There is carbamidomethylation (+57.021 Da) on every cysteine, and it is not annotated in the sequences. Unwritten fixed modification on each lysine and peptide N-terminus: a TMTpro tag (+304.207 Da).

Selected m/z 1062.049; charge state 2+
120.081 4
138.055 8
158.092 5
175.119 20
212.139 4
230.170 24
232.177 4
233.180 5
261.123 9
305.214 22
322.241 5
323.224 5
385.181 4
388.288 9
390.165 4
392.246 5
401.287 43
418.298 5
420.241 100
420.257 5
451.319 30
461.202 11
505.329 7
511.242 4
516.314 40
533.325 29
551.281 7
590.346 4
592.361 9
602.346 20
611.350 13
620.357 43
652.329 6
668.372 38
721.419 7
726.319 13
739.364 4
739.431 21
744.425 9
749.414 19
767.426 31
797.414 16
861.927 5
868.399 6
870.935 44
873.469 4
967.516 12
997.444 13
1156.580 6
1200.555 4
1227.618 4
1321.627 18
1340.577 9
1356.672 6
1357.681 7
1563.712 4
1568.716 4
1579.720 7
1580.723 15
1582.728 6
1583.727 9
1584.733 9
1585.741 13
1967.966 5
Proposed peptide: DLSFPYEAVEGCK
Posterior probability: 0.99
Modifications: only the fixed ones
Monoisotopic mass: 2122.0902 Da
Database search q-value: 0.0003
Taxon: Rattus norvegicus
Neutral mass: 2122.083 Da
Order not shown by the fragments: P5-E7
Fragment assignments: 420.241 b1, 620.357 b3, 668.372 y3, 767.426 b4, 451.319 y1, 533.325 b2, 305.214 cleaved tag, 739.431 a4, 602.346 b3-H2O, 749.414 b4-H2O, 797.414 y4, 611.350 y2, 967.516 y6, 461.202 internal-PYEA, 261.123 internal-PY, 592.361 a3, 1357.681 y9+i, 505.329 a2, 1156.580 b7, 1356.672 y9, 392.246 a1, 120.081 imm F, 390.165 internal-PYE, 1227.618 b8

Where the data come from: Taxonomy: Rattus norvegicus. Experimental condition: material: whole brain. The sample was digested using trypsin. Mass spectrometer Orbitrap Fusion, fragmentation HCD.